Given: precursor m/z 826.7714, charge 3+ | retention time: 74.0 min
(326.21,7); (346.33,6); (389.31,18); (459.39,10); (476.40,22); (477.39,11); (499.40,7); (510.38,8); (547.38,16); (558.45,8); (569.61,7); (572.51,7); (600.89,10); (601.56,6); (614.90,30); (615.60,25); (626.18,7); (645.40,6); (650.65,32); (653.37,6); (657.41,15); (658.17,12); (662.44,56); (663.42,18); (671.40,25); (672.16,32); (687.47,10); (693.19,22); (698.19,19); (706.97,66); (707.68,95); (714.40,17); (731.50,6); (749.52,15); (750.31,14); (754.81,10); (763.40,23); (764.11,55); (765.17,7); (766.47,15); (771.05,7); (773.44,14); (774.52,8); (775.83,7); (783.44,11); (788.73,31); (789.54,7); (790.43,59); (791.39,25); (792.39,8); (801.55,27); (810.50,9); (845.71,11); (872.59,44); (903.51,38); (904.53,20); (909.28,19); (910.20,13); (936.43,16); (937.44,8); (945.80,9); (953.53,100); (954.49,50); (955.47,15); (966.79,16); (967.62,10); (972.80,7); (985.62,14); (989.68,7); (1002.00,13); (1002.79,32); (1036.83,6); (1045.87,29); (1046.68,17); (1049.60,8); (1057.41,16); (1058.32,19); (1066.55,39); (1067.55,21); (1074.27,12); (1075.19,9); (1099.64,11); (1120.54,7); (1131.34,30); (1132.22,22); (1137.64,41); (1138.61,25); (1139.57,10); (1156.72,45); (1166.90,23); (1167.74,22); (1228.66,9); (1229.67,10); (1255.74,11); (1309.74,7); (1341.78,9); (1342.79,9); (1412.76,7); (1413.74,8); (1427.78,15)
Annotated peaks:
y9	953.53
b14 2+	706.97
y8 or b8	790.43
y7	662.44
y9 M+1	954.49
y11	1137.64
y10	1066.55
b9	903.51
y15 2+	788.73
b12 2+	614.90
b22 2+	1131.34
b20 2+	1045.87
y11 M+1	1138.61
b13 2+	671.40
b15 2+	763.40
b23 2+	1166.90
y5	476.40
y10 M+1	1067.55
b9 M+1	904.53
y21 2+	1058.32
b17 2+	909.28
y4	389.31
y7 M+1	663.42
y6	547.38
b18 2+	966.79
y9-NH3	936.43
b8-NH3 or y8-NH3	773.44
b19 2+	1002.00
b21 2+	1074.27
b13	1341.78
b12	1228.66
b13 M+1	1342.79
b11 2+	558.45
y9-NH3 M+1	937.44
b14	1412.76
y11 2+	569.61
y11-NH3	1120.54
y12 2+	626.18
y7-NH3	645.40
b3-H2O	346.33
Match: SEFVRGGGIPDLIAIYQDASGNAK
Reliability: confident
PTMs: none
Molecular formula: C109H172N30O36
Monoisotopic mass: 2477.2551 Da
Precursor mass error: +15.0 ppm
Matched intensity: 50%
Cleavages seen: 14 of 23
Measured neutral mass: 2477.292 Da
Residues the ladder does not order: S1-F3, V4-I9, P10-D11, Y16-Q17

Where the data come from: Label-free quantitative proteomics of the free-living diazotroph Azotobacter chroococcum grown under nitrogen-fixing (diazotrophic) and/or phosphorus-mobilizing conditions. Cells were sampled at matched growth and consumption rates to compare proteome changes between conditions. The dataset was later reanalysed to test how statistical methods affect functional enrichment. Sample details: organism: Azotobacter chroococcum; strain: NCIMB 8003; material: cells. Digest: trypsin. These are CID spectra acquired on Orbitrap Fusion. Low-resolution MS/MS; allow 0.5 m/z on fragment masses.